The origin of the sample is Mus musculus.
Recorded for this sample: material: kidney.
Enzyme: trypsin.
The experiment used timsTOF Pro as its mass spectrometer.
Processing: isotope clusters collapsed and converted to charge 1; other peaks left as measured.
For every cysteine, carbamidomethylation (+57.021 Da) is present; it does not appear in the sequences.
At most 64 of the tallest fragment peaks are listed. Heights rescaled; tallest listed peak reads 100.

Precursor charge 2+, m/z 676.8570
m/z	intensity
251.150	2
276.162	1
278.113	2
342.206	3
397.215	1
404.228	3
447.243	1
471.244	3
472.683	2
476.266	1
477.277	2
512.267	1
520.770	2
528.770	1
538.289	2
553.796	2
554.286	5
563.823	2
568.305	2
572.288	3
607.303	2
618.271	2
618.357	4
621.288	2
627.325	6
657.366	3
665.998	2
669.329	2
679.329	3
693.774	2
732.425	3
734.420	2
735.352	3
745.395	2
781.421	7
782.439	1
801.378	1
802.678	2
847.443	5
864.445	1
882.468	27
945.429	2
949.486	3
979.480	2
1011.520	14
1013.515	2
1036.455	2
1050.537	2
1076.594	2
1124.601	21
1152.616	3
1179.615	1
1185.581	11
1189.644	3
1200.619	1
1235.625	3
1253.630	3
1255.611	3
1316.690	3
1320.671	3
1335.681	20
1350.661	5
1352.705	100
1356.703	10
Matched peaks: 276.162 is y2; 404.228 is y3; 618.357 is y4; 781.421 is y5; 882.468 is y6; 1011.520 is y7; 1124.601 is y8; 1253.630 is y9; 627.325 is y9 2+; 342.206 is b3; 471.244 is b4; 572.288 is b5; 735.352 is b6; 949.486 is b7; 864.445 is y6-H2O; 553.796 is y8-H2O 2+; 1235.625 is y9-H2O; 554.286 is b5-H2O; 1352.705 is prec
Ranked matches:
#1 VELETYK[hydroxyisobutyryl]QTR: 90%
Modifications: hydroxyisobutyrylation on K7
Formula: C59H97N15O21
Calculated monoisotopic mass: 1351.6983 Da
Precursor mass error: +0.8 ppm
Explained intensity: 62%
Bonds covered: 8 of 9
Source protein: RUN and FYVE domain-containing protein 1 (Rufy1, Q8BIJ7)
Residues: 388-397
Organism: Mus musculus